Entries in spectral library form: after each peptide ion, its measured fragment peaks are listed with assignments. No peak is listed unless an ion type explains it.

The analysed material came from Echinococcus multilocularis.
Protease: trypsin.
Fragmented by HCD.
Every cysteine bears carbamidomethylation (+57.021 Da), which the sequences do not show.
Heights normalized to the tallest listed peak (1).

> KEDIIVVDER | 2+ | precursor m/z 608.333
84.081 | 1.00 "immonium K-NH3",
86.097 | 0.76 "immonium L/I",
101.108 | 0.07 "a1",
102.055 | 0.11 "immonium E",
112.087 | 0.08 "immonium R-NH3",
157.109 | 0.10 "y1-H2O",
158.092 | 0.08 "y1-NH3",
175.119 | 0.52 "y1",
240.135 | 0.16 "b2-H2O",
258.145 | 0.10 "b2",
304.162 | 0.66 "y2",
373.173 | 0.08 "b3",
458.260 | 0.08 "a4",
486.258 | 0.09 "b4",
617.325 | 0.16 "y5",
730.412 | 0.28 "y6",
958.525 | 0.21 "y8",
1087.563 | 0.20 "y9"
Estimated confidence: confident

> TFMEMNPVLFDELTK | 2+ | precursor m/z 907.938
129.102 | 0.31 "y1-H2O",
130.087 | 0.12 "y1-NH3",
147.113 | 0.14 "y1",
169.133 | 0.18 "int(PV-CO)",
187.144 | 0.07 "int(LT-CO)",
197.129 | 0.19 "int(PV)",
212.104 | 0.14 "int(NP)",
215.139 | 0.09 "int(LT)",
221.128 | 1.00 "a2",
233.095 | 0.12 "int(ME-CO)",
243.134 | 0.07 "int(EL)",
246.090 | 0.07 "int(MN)",
248.161 | 0.16 "y2",
249.123 | 0.88 "b2",
251.122 | 0.08 "int(FM-CO)",
261.090 | 0.44 "int(ME)",
279.116 | 0.09 "int(FM)",
310.213 | 0.12 "int(PVL)",
311.171 | 0.08 "int(NPV)",
380.163 | 0.19 "b3",
392.133 | 0.10 "int(MEM)",
408.160 | 0.09 "int(FME)",
490.288 | 0.14 "y4",
491.195 | 0.07 "b4-H2O",
509.204 | 0.16 "b4",
572.311 | 0.11 "int(PVLFD)",
605.315 | 0.17 "y5",
701.351 | 0.13 "int(PVLFDE)",
752.381 | 0.33 "y6",
865.467 | 0.31 "y7",
964.529 | 0.08 "y8",
1061.589 | 0.87 "y9",
1175.626 | 0.25 "y10",
1306.669 | 0.16 "y11"
Estimated confidence: confident